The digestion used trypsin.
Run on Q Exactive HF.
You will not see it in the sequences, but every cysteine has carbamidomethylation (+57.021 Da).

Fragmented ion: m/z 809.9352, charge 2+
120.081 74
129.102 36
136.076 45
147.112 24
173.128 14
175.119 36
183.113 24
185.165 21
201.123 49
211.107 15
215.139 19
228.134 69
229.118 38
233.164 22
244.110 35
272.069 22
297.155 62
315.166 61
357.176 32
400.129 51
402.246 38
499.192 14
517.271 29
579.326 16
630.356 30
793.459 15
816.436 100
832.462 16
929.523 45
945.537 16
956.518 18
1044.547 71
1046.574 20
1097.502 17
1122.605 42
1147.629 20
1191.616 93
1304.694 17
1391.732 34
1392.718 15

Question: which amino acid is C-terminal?
Residue: arginine (R).

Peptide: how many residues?
Length: 13 residues.

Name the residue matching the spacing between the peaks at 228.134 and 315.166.
The gap amounts to 87.032; the matching residue is serine (S) at residue mass 87.032.

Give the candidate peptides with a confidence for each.
1. INSLFDIWIDVQR [99%]

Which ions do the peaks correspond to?
175.119 = y1 | 402.246 = y3 | 517.271 = y4 | 630.356 = y5 | 816.436 = y6 | 929.523 = y7 | 1044.547 = y8 | 1191.616 = y9 | 1304.694 = y10 | 1391.732 = y11 | 228.134 = b2 | 315.166 = b3 | 211.107 = b2-NH3 | 297.155 = b3-H2O | 173.128 = SL-CO internal | 183.113 = SL-H2O internal | 201.123 = SL internal | 229.118 = DI internal | 120.081 = immonium F

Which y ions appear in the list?
y1, y3, y4, y5, y6, y7, y8, y9, y10 and y11.

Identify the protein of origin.
Dynein heavy chain, cytoplasmic (A0A7M7QMQ3), residues 1531 to 1543 (shared; other genes: 5).

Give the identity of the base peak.
The annotation at m/z 816.436 is y6, which stands for the last 6 residues (WIDVQR), charge 1+.